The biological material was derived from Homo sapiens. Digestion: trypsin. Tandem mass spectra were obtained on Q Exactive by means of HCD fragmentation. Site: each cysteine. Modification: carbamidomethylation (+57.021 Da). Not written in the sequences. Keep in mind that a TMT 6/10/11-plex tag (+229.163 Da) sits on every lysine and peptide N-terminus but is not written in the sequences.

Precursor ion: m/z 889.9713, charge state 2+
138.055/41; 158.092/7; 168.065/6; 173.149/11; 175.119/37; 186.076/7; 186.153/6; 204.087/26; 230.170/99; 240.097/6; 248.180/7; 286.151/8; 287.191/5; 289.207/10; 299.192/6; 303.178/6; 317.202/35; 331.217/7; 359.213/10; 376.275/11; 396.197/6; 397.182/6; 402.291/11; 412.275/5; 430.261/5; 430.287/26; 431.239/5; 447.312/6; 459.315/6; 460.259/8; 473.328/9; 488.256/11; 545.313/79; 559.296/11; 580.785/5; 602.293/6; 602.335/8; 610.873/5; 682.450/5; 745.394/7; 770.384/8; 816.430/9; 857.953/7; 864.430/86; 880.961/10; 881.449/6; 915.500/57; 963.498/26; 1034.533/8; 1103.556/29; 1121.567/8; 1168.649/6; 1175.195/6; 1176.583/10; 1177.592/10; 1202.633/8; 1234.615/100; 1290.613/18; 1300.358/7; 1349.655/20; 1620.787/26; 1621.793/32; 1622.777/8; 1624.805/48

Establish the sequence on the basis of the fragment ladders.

Since the precursor at m/z 889.9713 has charge 2+, its neutral mass is 1777.928 Da.

In the y series, reading runs from the C-terminus and begins at water plus a proton (19.018):
y1 175.119: +156.101 = R
y2 303.178: +128.059 = Q
y3 431.239: +128.061 = Q
y4 559.296: +128.057 = Q
y 745.394: +186.098 = a gap (could be W, or S + V, in either order)
y 816.430: +71.036 = A
y 915.500: +99.070 = V
y 1177.592: +262.092 = a gap (could be D + F, or M + M, in either order)
y 1234.615: +57.023 = G
y 1349.655: +115.040 = D
Step from the final y ion to the whole peptide (MH+): 429.28 = a gap (could be L/I + S, or T + V, after taking off the terminal +229.16, in either order)

Reading the b ions from the N-terminus, with a proton (1.007) as the start:
b1 317.202: +316.195 = S with the terminal +229.16
b2 430.287: +113.085 = L/I
b3 545.313: +115.026 = D
b4 602.335: +57.022 = G
b6 864.430: +262.095 = a gap (could be D + F, or M + M, in either order)
b7 963.498: +99.068 = V
b8 1034.533: +71.035 = A
b9 1121.567: +87.034 = S

From b 1121.567, y 559.296 and the neutral mass: 99.08 = V

What the steps support is SLDG[262.095]VASVQQQR; they leave the rest open. L is written for L/I.

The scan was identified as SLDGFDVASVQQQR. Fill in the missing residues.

FD accounts for the 262.095 gap (calc. 262.095).
Total: 1777.916 Da calculated, 1777.928 Da from the precursor.

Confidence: 90%
Fragment annotation:
  158.092 y1-NH3
  175.119 y1
  230.170 tag ion
  286.151 y2-NH3
  289.207 a1
  303.178 y2
  317.202 b1
  402.291 a2
  412.275 b2-H2O
  430.287 b2
  431.239 y3
  545.313 b3
  559.296 y4
  580.785 y10-NH3²⁺
  602.335 b4
  745.394 y6
  816.430 y7
  864.430 b6
  880.961 precursor-H2O²⁺
  881.449 precursor-NH3²⁺
  915.500 y8
  963.498 b7
  1034.533 b8
  1103.556 b9-H2O
  1121.567 b9
  1177.592 y10
  1202.633 b10-H2O
  1234.615 y11
  1349.655 y12